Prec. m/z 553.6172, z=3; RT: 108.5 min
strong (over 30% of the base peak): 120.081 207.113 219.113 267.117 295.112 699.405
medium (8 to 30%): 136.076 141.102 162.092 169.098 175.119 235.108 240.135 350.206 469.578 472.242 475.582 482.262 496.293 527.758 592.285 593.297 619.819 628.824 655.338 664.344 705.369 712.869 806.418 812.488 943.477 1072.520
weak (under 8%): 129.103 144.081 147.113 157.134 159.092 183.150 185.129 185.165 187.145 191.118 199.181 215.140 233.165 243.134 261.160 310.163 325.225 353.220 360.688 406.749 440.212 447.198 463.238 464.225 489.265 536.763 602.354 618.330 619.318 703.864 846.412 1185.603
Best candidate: SFPAAIEHTIQW[Dioxidation]AR
Certainty: 0.85
Molecular formula: C75H111N21O22; Precursor mass error: +5.1 ppm; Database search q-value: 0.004; From protein: Ubiquitin-like modifier-activating enzyme 6 (Uba6, Q8C7R4); Neutral mass: 1657.830 Da
Ions assigned: immonium F 120.081; int. PA-CO 141.102; int. AI-CO 157.134; immonium W 159.092; int. PA 169.098; y1 175.119; int. AI 185.129; int. TI-CO 187.145; a2 207.113; int. TI 215.140; b2 235.108; int. PAA 240.135; int. IE 243.134; int. PAAI 353.220; y3-NH3 447.198; y7-H2O++ 463.238; y3 464.225; y7++ 472.242; y12+++ 475.582; int. PAAIE 482.262; y8-H2O++ 527.758; y8++ 536.763; y4 592.285; int. PAAIEH 619.318; y10-H2O++ 619.819; y10++ 628.824; y11-H2O++ 655.338; y11++ 664.344; y12-H2O++ 703.864; y5 705.369; y12++ 712.869; y6 806.418; y7 943.477; y8 1072.520; y9 1185.603

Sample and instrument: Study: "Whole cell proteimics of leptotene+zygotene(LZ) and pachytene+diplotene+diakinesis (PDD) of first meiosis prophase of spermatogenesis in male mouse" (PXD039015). Source organism: Mus musculus. The proteins were cleaved with trypsin. MS instrument: Q Exactive Plus | fragmentation: HCD.